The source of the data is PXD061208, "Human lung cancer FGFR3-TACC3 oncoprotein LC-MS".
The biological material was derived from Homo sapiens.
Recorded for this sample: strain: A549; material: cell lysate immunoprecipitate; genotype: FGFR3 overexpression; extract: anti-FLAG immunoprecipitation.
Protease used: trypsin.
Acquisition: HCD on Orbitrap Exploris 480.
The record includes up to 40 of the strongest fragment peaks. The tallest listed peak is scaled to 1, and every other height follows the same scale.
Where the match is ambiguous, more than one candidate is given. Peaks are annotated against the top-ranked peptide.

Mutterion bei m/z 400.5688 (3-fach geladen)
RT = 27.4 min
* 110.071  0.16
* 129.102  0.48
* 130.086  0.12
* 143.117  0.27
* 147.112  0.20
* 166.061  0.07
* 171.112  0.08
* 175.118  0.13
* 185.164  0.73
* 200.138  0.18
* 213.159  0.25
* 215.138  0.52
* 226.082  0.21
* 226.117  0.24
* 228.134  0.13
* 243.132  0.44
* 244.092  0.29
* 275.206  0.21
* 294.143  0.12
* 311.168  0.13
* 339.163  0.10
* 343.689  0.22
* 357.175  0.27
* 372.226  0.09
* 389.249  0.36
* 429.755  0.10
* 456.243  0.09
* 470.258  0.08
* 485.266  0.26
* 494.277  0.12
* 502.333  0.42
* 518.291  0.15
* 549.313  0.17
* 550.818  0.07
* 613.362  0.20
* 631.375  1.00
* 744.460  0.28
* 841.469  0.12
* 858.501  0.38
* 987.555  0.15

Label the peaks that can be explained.
147.112	y1 +K
275.206	y2 +K
389.249	y3 +N
502.333	y4 +L
631.375	y5 +E
744.460	y6 +I
858.501	y7 +N
429.755	y7²⁺
494.277	y8²⁺ +E
550.818	y9²⁺ +L
213.159	b2 +VL
456.243	b4 +EN
129.102	y1-H2O
130.086	y1-NH3
372.226	y3-NH3
613.362	y5-H2O
841.469	y7-NH3
485.266	y8-H2O²⁺
518.291	b9-H2O²⁺
185.164	a2
200.138	internal NI-CO
215.138	internal LE-CO
226.082	internal EN-H2O
228.134	internal NI
243.132	internal LE
244.092	internal EN
339.163	internal LEN-H2O
357.175	internal LEN
470.258	internal LENI

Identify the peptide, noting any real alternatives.
VLENIELNKK
Estimated confidence: 99%

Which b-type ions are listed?
b2 and b4.

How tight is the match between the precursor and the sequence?
The calculated m/z comes out at 400.5713, for an error of -6.3 ppm.